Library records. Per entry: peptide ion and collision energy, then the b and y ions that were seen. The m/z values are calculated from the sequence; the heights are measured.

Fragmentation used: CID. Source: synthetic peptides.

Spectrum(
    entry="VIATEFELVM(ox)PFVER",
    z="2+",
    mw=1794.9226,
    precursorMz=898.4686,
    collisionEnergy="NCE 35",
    productMz=[304.162,403.230,514.287,550.298,647.351,661.356,756.874,790.398,792.392,794.387,903.482,1002.551,1006.539,1135.582,1149.586,1282.650,1393.707,1411.693,1492.776,1512.740,1583.777,1621.818],
    ab=[4,3,2,2,100,3,2,13,4,80,6,35,21,14,49,15,4,3,8,2,2,2],
    assignment=["y2","y3","b5","y4","y5","b6","y12^2","b7","y13^2","y6","b8","b9","y8","y9","b10","y10","b12","y11","b13","y12","y13","b14"]
)

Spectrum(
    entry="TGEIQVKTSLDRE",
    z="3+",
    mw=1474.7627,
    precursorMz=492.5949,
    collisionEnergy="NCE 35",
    productMz=[159.076,266.640,288.119,304.162,310.156,360.680,378.716,401.203,419.188,424.727,429.240,472.756,474.261,529.262,532.273,538.291,586.812,594.833,619.305,628.330,659.354,664.862,687.865,720.352,756.425,848.447],
    ab=[8,1,12,4,1,3,5,7,14,15,4,2,11,13,13,16,4,52,11,7,100,3,80,13,3,2],
    assignment=["b2","y4^2","b3","y2","y5^2","y6^2","b7^2","b4","y3","y7^2","b8^2","b9^2","y8^2","b5","y4","y9^2","b11^2","y10^2","y5","b6","y11^2","b12^2","y12^2","y6","b7","y7"]
)

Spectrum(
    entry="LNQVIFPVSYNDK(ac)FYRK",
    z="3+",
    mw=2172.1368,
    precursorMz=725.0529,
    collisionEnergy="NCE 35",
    productMz=[228.134,356.193,455.261,568.345,613.346,631.812,681.346,715.414,729.872,783.451,803.407,859.949,909.483,973.512,998.567,1030.534],
    ab=[3,7,9,6,1,2,3,17,3,2,43,100,52,40,1,3],
    assignment=["b2","b3","b4","b5","y4","y9^2","y10^2","b6","y11^2","y5","y12^2","y13^2","y14^2","y15^2","b9","y16^2"]
)

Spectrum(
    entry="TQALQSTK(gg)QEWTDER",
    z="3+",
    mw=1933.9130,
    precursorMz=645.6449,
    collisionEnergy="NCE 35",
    productMz=[230.114,301.151,304.162,353.661,414.235,418.183,419.188,482.212,486.759,520.236,542.293,550.788,603.281,615.310,629.325,653.805,697.321,706.315,708.349,730.373,758.873,761.350,816.387,817.892,835.358,853.411,917.440,963.417,972.511,1100.569,1229.612],
    ab=[22,14,26,1,6,2,6,6,3,16,12,2,12,11,4,2,17,23,8,2,1,11,25,44,18,100,1,8,3,2,1],
    assignment=["b2","b3","y2","y5^2","b4","y6^2","y3","y7^2","b8^2","y4","b5","b9^2","y8^2","b10^2","b6","y9^2","y10^2","y5","b11^2","b7","b12^2","y11^2","b13^2","y12^2","y6","y13^2","y14^2","y7","b8","b9","b10"]
)

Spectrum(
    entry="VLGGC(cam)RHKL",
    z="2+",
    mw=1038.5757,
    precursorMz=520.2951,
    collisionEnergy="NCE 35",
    productMz=[213.160,260.197,270.181,322.171,385.708,390.700,397.256,414.219,454.748,470.761,553.357,643.334,713.388,770.409,780.393,827.430,908.488],
    ab=[5,4,2,1,5,5,5,41,100,29,2,6,1,3,11,27,2],
    assignment=["b2","y2","b3","b6^2","y6^2","b7^2","y3","y7^2","b8^2","y8^2","y4","b6","y5","y6","b7","y7","b8"]
)

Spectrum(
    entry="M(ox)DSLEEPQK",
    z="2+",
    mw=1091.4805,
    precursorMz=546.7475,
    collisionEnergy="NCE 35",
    productMz=[251.137,263.070,275.171,315.658,350.102,372.224,415.716,463.186,501.267,592.228,630.309,721.271,743.393,818.324,830.425,945.452,946.382],
    ab=[3,52,5,3,17,76,5,17,100,40,73,32,51,35,60,32,30],
    assignment=["y4^2","b2","y2","y5^2","b3","y3","y7^2","b4","y4","b5","y5","b6","y6","b7","y7","y8","b8"]
)

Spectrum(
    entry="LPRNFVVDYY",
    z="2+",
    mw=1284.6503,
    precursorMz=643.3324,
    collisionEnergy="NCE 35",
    productMz=[211.144,345.145,364.216,367.245,413.750,460.171,471.264,481.288,538.264,552.795,559.240,586.790,628.357,658.308,727.425,805.377,826.493,919.420,941.520,1075.521,1104.584],
    ab=[1,36,3,4,4,15,50,6,64,91,17,23,21,2,56,2,100,2,89,1,21],
    assignment=["b2","y2","b6^2","b3","b7^2","y3","b8^2","b4","y8^2","b9^2","y4","y9^2","b5","y5","b6","y6","b7","y7","b8","y8","b9"]
)

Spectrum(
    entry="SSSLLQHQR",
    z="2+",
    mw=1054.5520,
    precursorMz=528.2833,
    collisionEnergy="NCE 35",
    productMz=[175.119,262.103,284.651,303.178,341.193,375.187,397.735,440.236,441.227,484.767,488.271,568.295,616.330,681.379,753.389,794.463,881.448],
    ab=[13,8,3,39,8,13,18,74,92,18,21,100,5,79,29,16,26],
    assignment=["y1","b3","y4^2","y2","y5^2","b4","y6^2","y3","b8^2","y8^2","b5","y4","b6","y5","b7","y6","b8"]
)

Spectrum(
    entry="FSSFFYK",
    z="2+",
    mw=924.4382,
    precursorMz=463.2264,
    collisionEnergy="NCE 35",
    productMz=[147.113,235.108,310.176,322.140,389.692,457.245,604.313,616.277,691.345,778.377,779.340],
    ab=[3,35,6,1,2,13,11,2,100,31,16],
    assignment=["y1","b2","y2","b3","y6^2","y3","y4","b5","y5","y6","b6"]
)

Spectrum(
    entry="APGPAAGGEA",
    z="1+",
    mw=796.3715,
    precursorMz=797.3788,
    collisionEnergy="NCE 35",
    productMz=[394.208,465.246,475.215,522.267,572.267,579.289,629.289,708.331,726.342],
    ab=[1,3,2,2,4,1,7,100,4],
    assignment=["b5","b6","y6","b7","y7","b8","y8","b9","y9"]
)

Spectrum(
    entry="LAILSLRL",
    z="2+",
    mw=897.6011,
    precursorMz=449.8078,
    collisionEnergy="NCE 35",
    productMz=[132.102,185.128,288.203,298.213,357.747,384.261,393.266,401.287,411.297,488.319,498.329,601.403,611.413,714.487,767.514,785.524],
    ab=[2,34,10,48,47,41,4,28,41,97,13,100,3,91,19,8],
    assignment=["y1","b2","y2","b3","y6^2","b7^2","y7^2","y3","b4","y4","b5","y5","b6","y6","b7","y7"]
)

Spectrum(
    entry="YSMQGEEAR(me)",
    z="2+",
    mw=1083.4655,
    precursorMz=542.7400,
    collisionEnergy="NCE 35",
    productMz=[189.135,251.103,260.172,352.172,382.143,389.214,417.692,461.208,510.202,518.257,567.223,575.278,696.266,703.337,825.308,834.377,896.345,921.409],
    ab=[3,12,16,2,3,11,47,5,100,10,2,68,3,35,3,30,3,8],
    assignment=["y1","b2","y2","y6^2","b3","y3","y7^2","y8^2","b4","y4","b5","y5","b6","y6","b7","y7","b8","y8"]
)